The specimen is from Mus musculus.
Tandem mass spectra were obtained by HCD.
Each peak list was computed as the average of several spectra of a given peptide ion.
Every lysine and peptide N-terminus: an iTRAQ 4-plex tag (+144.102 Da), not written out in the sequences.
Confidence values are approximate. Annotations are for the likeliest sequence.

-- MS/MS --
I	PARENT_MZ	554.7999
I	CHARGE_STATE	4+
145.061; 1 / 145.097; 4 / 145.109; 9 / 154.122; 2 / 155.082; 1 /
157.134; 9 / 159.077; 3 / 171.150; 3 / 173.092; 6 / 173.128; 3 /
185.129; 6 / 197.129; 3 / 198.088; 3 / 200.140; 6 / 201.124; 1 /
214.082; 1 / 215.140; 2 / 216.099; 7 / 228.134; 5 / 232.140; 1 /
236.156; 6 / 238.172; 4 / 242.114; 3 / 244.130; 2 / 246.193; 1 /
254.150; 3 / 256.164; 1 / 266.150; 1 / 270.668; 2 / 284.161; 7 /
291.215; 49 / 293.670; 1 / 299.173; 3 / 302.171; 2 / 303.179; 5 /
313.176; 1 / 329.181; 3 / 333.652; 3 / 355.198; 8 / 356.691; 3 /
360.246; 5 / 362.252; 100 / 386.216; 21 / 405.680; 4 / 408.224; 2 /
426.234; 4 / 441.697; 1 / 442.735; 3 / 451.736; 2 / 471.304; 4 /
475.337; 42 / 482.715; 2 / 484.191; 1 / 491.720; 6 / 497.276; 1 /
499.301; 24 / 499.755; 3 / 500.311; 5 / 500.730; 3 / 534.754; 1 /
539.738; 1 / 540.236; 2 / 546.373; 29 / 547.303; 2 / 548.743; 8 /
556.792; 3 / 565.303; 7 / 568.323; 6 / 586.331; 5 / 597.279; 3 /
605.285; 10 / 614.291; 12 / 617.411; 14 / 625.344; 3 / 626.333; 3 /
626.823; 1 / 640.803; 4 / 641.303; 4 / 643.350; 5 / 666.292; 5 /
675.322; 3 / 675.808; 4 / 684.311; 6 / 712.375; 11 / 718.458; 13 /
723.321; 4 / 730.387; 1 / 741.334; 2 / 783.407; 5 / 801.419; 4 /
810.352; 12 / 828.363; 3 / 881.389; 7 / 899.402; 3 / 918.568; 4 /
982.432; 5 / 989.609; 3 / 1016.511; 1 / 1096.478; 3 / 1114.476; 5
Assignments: 291.22 [y(1) +K], 362.25 [y(2) +A], 475.34 [y(3) +L], 238.17 [y(3)^2], 546.37 [y(4) +A], 617.41 [y(5) +A], 718.46 [y(6) +T], 918.57 [y(8) +SL], 989.61 [y(9) +A], 232.14 [b(1) +S], 303.18 [b(2) +A], 484.19 [b(3) +T(ph)], 597.28 [b(4) +I], 684.31 [b(5) +S], 741.33 [b(6) +G], 828.36 [b(7) +S], 899.40 [b(8) +A], 386.22 [b(3)-H3PO4], 499.30 [b(4)-H3PO4], 586.33 [b(5)-H3PO4], 666.29 [b(5)-H2O], 643.35 [b(6)-H3PO4], 723.32 [b(6)-H2O], 730.39 [b(7)-H3PO4], 810.35 [b(7)-H2O], 801.42 [b(8)-H3PO4], 881.39 [b(8)-H2O], 982.43 [b(9)-H2O], 1016.51 [b(10)-H3PO4], 1096.48 [b(10)-H2O], 145.06 [int. SG], 145.10 [int. AT-CO], 155.08 [int. AT-H2O], 157.13 [int. LA-CO], 159.08 [int. SA], 173.09 [int. AT], 173.13 [int. IS-CO], 185.13 [int. LA], 197.13 [int. LT-H2O], 198.09 [int. TN-H2O], 200.14 [int. NL-CO], 201.12 [int. IS], 215.14 [int. LT], 216.10 [int. TN], 228.13 [int. NL], 244.13 [int. TAA], 256.16 [int. AAL], 284.16 [int. SLT-H2O], 299.17 [int. NLA], 302.17 [int. SLT], 329.18 [int. TNL], 145.11 [cleaved tag], 500.31 [b(4)-H3PO4 M+1]
Match: SAT(ph)ISGSATNLASLTAALAK [secure, 98%]
Molecular formula: C86[13C]6H163N24[15N]2O34P | Calculated monoisotopic mass: 2215.1705 Da | Share of listed intensity explained: 73% | Cleavages seen: 16 of 19